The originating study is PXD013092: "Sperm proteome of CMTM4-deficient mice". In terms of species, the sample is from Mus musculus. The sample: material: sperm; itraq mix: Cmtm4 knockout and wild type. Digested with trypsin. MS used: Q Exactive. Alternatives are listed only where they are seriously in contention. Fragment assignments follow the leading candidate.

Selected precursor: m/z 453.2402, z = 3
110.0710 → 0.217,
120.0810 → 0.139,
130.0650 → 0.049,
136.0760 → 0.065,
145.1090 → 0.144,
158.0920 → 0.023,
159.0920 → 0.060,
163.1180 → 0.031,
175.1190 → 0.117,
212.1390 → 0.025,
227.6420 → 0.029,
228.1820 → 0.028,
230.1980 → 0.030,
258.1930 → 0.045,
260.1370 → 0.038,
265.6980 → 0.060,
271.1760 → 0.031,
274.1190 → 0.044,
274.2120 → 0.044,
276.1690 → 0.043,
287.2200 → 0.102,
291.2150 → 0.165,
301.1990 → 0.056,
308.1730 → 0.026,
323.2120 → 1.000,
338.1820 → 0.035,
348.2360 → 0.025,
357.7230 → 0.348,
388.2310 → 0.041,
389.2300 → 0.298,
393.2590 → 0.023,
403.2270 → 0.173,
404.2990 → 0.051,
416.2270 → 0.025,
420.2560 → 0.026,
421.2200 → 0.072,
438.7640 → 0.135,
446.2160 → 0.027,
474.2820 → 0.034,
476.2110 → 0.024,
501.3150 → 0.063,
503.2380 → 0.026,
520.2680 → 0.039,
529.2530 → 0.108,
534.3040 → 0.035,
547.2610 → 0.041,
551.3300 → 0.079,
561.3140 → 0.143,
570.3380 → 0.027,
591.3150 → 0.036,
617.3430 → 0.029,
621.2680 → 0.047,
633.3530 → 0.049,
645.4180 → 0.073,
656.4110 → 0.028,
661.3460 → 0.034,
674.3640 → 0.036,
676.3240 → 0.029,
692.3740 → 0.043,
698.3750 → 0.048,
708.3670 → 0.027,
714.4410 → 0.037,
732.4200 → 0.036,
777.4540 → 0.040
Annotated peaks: y1 at 175.1190 | y3 at 474.2820 | y4 at 561.3140 | y5 at 698.3750 | b1 at 260.1370 | b2 at 446.2160 | b3 at 547.2610 | y1-NH3 at 158.0920 | y2-NH3 at 271.1760 | b3-H2O at 529.2530 | imm(H) at 110.0710 | imm(W) at 159.0920 | cleaved tag at 145.1090
Shortlist:
* (itraq4)-DWTIHSWIR (prob. 99%)
Theoretical neutral mass: 1356.7061 Da; Explained intensity: 20%; Bonds covered: 7 of 8; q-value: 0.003; Protein match: Small ribosomal subunit protein mS27 (Mrps27, Q8BK72); Observed mass: 1356.699 Da; Stretches of unproven order: W7-I8